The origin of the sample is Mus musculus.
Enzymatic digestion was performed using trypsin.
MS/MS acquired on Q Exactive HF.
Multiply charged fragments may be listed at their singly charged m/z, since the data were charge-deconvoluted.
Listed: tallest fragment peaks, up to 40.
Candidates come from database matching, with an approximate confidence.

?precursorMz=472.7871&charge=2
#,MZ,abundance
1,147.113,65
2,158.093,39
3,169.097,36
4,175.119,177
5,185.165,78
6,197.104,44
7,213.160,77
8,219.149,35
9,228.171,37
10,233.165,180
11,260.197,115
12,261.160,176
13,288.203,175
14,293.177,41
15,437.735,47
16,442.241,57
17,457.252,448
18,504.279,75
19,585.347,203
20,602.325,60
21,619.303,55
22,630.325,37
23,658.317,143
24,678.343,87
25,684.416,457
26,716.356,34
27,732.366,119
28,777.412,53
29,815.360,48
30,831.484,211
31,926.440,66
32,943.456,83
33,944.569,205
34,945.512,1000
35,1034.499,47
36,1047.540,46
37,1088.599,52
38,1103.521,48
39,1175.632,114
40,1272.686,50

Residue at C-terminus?
R, that is, arginine.

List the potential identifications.
IFVKPNAR
Chance of being right: 0.99
Competing matches: nothing close

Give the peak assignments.
175.119 y1 +R, 457.252 y4 +PNA, 585.347 y5 +K, 293.177 y5 2+, 684.416 y6 +V, 831.484 y7 +F, 261.160 b2 +IF, 158.093 y1-NH3, 233.165 a2, 944.569 precursor

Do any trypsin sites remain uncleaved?
There are none.

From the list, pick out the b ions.
b2.

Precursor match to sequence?
The error is -0.7 ppm, given a calculated m/z of 472.7874.

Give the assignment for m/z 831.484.
m/z 831.484 is identified as y7, representing the last 7 residues (FVKPNAR), charge 1+.